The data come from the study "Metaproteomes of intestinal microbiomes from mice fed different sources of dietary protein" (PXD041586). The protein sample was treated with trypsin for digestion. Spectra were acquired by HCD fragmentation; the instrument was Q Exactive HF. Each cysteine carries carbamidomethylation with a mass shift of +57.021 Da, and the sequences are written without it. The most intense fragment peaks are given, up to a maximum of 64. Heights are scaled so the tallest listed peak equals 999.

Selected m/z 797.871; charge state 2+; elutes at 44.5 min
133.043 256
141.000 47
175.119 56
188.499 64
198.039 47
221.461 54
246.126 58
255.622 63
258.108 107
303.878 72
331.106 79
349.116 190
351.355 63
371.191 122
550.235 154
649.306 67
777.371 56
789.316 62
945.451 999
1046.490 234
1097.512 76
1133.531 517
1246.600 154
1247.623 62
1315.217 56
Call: TSCISTPAQVTCNR (prob. 99%)
Mods: only the fixed ones
Elemental formula: C62H107N21O24S2
Calculated monoisotopic mass: 1593.7239 Da
Intensity explained: 74%
Bond coverage: 8 of 13
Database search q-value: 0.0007
Protein match: Keratin-associated protein (Krtap11-1, E9Q2E9)
Order taken from the database: T1-C3, P7-A8, T11-N13
What each peak is:
133.043 256 imm. C(cam)
141.000 47 ?
175.119 56 y1
188.499 64 ?
198.039 47 ?
221.461 54 ?
246.126 58 ?
255.622 63 ?
258.108 107 ?
303.878 72 ?
331.106 79 b3-18
349.116 190 b3
351.355 63 ?
371.191 122 ?
550.235 154 y4
649.306 67 y5
777.371 56 y6
789.316 62 ?
945.451 999 y8
1046.490 234 y9
1097.512 76 ?
1133.531 517 y10
1246.600 154 y11
1247.623 62 ?
1315.217 56 ?